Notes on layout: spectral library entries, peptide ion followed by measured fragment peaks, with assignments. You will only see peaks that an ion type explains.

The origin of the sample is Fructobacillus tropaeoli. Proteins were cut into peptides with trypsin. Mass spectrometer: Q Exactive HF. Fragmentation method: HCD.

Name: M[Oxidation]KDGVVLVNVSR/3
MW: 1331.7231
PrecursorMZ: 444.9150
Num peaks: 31
72.081 87 imm. V
84.081 13 imm. K-NH3
86.097 100 imm. L/I
88.040 2 imm. D
112.087 2 imm. R-NH3
158.093 4 y_1-NH3+
175.119 19 y_1+
185.165 7 int(VL-CO)
186.124 5 int(VN-CO)
213.160 2 int(VL)
214.118 6 int(VN)
245.125 4 y_2-NH3+
262.150 7 y_2+
272.125 3 int(DGV)
276.138 3 b_2+
361.218 8 y_3+
371.195 4 b_7-H2O++
391.166 2 b_3+
457.251 2 y_4-H2O+
458.237 5 y_4-NH3+
475.262 35 y_4+
483.254 2 b_5-CH4SO+
519.261 2 a_5+
547.251 8 b_5+
557.302 6 y_5-NH3+
574.331 26 y_5+
582.326 2 b_6-CH4SO+
618.328 2 a_6+
646.321 11 b_6+
687.413 6 y_6+
759.400 3 b_7+
Probability: 99%

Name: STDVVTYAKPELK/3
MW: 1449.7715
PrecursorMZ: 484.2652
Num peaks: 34
60.045 48 a_1+
70.066 16 imm. P
72.081 99 imm. V
74.061 36 y_1++
84.045 16 imm. E-H2O
84.081 23 imm. K-NH3
86.097 100 imm. L/I
88.040 6 imm. D
102.055 22 imm. E
129.102 32 y_1-H2O+
130.087 10 y_1-NH3+
136.076 11 imm. Y
147.113 18 y_1+
161.092 35 a_2+
171.076 18 b_2-H2O+
173.128 20 int(VT-CO)
183.113 6 int(VT-H2O)
187.108 32 int(DV-CO)
189.087 31 b_2+
199.072 8 int(TD-H2O)
200.140 6 int(AK)
201.123 22 int(VT)
215.103 28 int(DV)
217.082 11 int(TD)
227.103 4 int(PE)
260.197 20 y_2+
286.104 11 b_3-H2O+
304.113 7 b_3+
314.170 5 int(DVV)
316.149 6 int(TDV)
340.187 5 int(PEL)
475.273 5 y_8++
486.292 24 y_4+
685.422 5 y_6+
Probability: 99%

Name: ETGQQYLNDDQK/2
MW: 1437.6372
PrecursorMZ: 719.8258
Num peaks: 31
74.061 13 imm. T
84.045 55 imm. E-H2O
84.081 30 imm. K-NH3
86.097 40 imm. L/I
101.071 100 imm. Q
102.055 25 a_1+
129.103 42 y_1-H2O+
130.086 24 y_1-NH3+
136.076 19 imm. Y
147.113 47 y_1+
203.101 41 a_2+
213.088 57 b_2-H2O+
231.097 19 b_2+
257.161 32 y_2-H2O+
258.144 66 y_2-NH3+
269.124 22 int(TGQ-H2O)
270.107 17 b_3-H2O+
275.171 83 y_2+
287.135 97 int(TGQ)
314.146 21 int(GQQ)
345.101 12 int(NDD)
390.198 38 y_3+
398.166 78 b_4-H2O+
415.193 23 int(TGQQ)
416.181 13 b_4+
505.224 41 y_4+
526.225 32 b_5-H2O+
602.241 11 y_5-NH3+
619.268 79 y_5+
732.355 40 y_6+
895.411 11 y_7+
Probability: 99%